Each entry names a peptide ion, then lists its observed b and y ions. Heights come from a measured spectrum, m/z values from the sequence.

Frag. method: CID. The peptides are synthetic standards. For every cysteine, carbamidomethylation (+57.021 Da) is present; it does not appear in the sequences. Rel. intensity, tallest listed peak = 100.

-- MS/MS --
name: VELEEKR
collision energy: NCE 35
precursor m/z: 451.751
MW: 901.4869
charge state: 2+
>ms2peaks
175.119 14% y1; 229.118 49% b2; 281.153 2% y4++; 303.214 38% y2;
337.695 98% y5++; 342.202 7% b3; 402.217 39% y6++; 432.257 34% y3;
471.245 5% b4; 561.299 40% y4; 600.288 14% b5; 674.383 100% y5;
728.383 4% b6; 803.426 9% y6

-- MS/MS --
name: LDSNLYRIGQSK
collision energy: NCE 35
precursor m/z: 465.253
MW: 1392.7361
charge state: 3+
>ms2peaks
147.113 1% y1; 210.116 1% y4++; 229.118 30% b2; 234.145 1% y2;
266.658 1% y5++; 316.150 2% b3; 344.709 12% y6++; 362.203 1% y3;
419.225 6% y4; 426.240 31% y7++; 430.193 8% b4; 431.725 2% b7++;
482.782 13% y8++; 488.267 1% b8++; 516.777 1% b9++; 532.309 5% y5;
543.277 2% b5; 580.807 1% b10++; 624.323 4% b11++; 640.833 100% y11++;
688.410 1% y6; 706.341 1% b6; 851.473 1% y7; 862.442 1% b7;
964.557 1% y8; 1032.547 1% b9

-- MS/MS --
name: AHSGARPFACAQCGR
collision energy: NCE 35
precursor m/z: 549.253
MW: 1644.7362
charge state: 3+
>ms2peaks
175.119 1% y1; 177.082 1% b4++; 196.589 1% y3++; 209.103 14% b2;
212.601 1% b5++; 232.140 1% y2; 290.651 1% b6++; 296.135 2% b3;
296.137 2% y5++; 339.178 1% b7++; 353.157 1% b4; 376.152 1% y6++;
392.171 1% y3; 411.671 1% y7++; 412.712 1% b8++; 424.194 1% b5;
448.230 1% b9++; 485.205 2% y8++; 520.230 5% y4; 528.246 6% b10++;
533.732 3% y9++; 563.764 1% b11++; 580.295 1% b6; 591.267 1% y5;
611.782 1% y10++; 627.793 1% b12++; 647.301 1% y11++; 675.811 57% y12++;
719.327 100% y13++; 736.320 1% b14++; 751.297 1% y6; 787.857 1% y14++;
822.335 1% y7; 824.416 1% b8; 895.453 1% b9; 969.403 1% y8;
1055.484 1% b10; 1066.456 1% y9; 1126.521 1% b11; 1254.580 1% b12

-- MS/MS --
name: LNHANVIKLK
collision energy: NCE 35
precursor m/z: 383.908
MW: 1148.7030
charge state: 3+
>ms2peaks
147.113 7% y1; 183.100 6% b3++; 194.650 1% y3++; 228.134 18% b2;
251.192 12% y4++; 260.197 13% y2; 275.640 6% b5++; 300.726 7% y5++;
325.174 9% b6++; 357.747 7% y6++; 365.193 26% b3; 388.292 9% y3;
393.266 14% y7++; 436.230 3% b4; 445.764 4% b8++; 461.795 100% y8++;
501.376 59% y4; 502.306 33% b9++; 518.817 69% y9++; 550.273 15% b5;
600.444 8% y5; 649.342 22% b6; 714.487 3% y6; 762.426 4% b7;
785.524 2% y7; 890.521 1% b8

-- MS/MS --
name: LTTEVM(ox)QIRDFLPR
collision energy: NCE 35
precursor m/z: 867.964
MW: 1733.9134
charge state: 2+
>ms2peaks
272.172 6% y2; 385.256 5% y3; 445.229 2% b4; 532.324 100% y4;
544.298 4% b5; 596.319 3% y9++; 602.306 2% b10++; 645.853 18% y10++;
647.351 10% y5; 691.333 4% b6; 710.374 3% y11++; 732.382 2% b12++;
760.898 6% y12++; 803.452 27% y6; 811.422 11% y13++; 916.536 2% y7;
932.476 1% b8; 1044.595 2% y8; 1088.577 5% b9; 1191.630 1% y9;
1203.604 63% b10; 1290.699 1% y10; 1350.672 1% b11; 1419.741 1% y11;
1463.756 17% b12; 1560.809 4% b13

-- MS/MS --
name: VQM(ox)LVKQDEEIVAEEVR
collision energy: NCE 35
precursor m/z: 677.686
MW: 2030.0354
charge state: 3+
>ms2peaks
202.119 1% y3++; 228.134 2% b2; 274.187 8% y2; 302.158 1% y5++;
351.693 3% y6++; 358.212 1% b6++; 375.170 2% b3; 403.230 12% y3;
408.235 4% y7++; 422.241 1% b7++; 472.756 1% y8++; 479.755 4% b8++;
488.254 6% b4; 532.273 50% y4; 537.277 1% y9++; 544.276 6% b9++;
587.322 23% b5; 594.791 5% y10++; 603.310 100% y5; 608.798 45% b10++;
658.820 12% y11++; 665.340 78% b11++; 702.378 86% y6; 714.874 67% b12++;
715.417 67% b6; 722.868 9% y12++; 750.392 38% b13++; 772.402 3% y13++;
814.914 9% b14++; 815.462 32% y7; 828.944 8% y14++; 843.476 6% b7;
879.435 22% b15++; 902.461 26% y15++; 928.969 18% b16++; 944.505 7% y8;
958.503 2% b8; 966.491 1% y16++; 1073.547 1% y9; 1087.545 3% b9;
1188.574 1% y10; 1216.588 10% b10; 1316.633 1% y11; 1329.672 4% b11;
1428.740 1% b12; 1499.777 1% b13

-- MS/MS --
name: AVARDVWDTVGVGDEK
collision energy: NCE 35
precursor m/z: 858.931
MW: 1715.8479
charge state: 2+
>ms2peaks
242.150 1% b3; 276.155 14% y2; 391.182 3% y3; 398.251 3% b4;
448.204 20% y4; 457.230 1% b8++; 460.222 1% y9++; 507.754 1% b9++;
513.278 11% b5; 547.272 8% y5; 553.262 1% y10++; 557.288 2% b10++;
602.796 1% y11++; 604.294 44% y6; 612.346 9% b6; 635.333 1% b12++;
660.309 2% y12++; 663.844 1% b13++; 703.362 8% y7; 738.360 3% y13++;
773.878 6% y14++; 785.878 2% b15++; 798.426 17% b7; 804.410 73% y8;
823.413 2% y15++; 913.453 100% b8; 919.437 13% y9; 1014.500 14% b9;
1105.516 11% y10; 1113.569 48% b10; 1170.590 19% b11; 1204.584 10% y11;
1269.659 50% b12; 1319.611 4% y12; 1326.680 7% b13; 1441.707 80% b14;
1475.713 1% y13; 1546.750 1% y14; 1570.750 13% b15

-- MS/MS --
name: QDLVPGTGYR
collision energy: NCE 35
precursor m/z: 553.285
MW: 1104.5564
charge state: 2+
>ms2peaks
175.119 1% y1; 244.093 3% b2; 277.140 1% y5++; 325.666 3% y6++;
338.182 1% y2; 357.177 8% b3; 375.201 1% y7++; 395.204 2% y3;
431.743 1% y8++; 456.245 32% b4; 489.256 1% y9++; 496.251 2% y4;
610.320 1% b6; 650.326 100% y6; 711.367 1% b7; 749.394 8% y7;
768.389 1% b8; 862.478 5% y8; 931.452 1% b9; 977.505 1% y9

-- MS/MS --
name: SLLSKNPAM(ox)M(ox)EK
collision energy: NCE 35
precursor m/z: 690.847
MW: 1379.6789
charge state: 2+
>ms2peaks
201.123 7% b2; 276.155 2% y2; 314.207 7% b3; 322.192 1% b6++;
401.239 20% b4; 406.237 1% b8++; 423.191 7% y3; 426.683 1% y7++;
479.755 1% b9++; 490.731 6% y8++; 529.334 16% b5; 534.247 27% y9++;
553.273 1% b10++; 570.226 7% y4; 590.789 52% y10++; 617.794 6% b11++;
641.263 7% y5; 643.377 53% b6; 647.331 7% y11++; 738.316 88% y6;
740.430 3% b7; 811.467 6% b8; 852.359 100% y7; 958.503 8% b9;
980.454 19% y8; 1067.486 30% y9; 1105.538 2% b10; 1180.570 7% y10;
1234.581 9% b11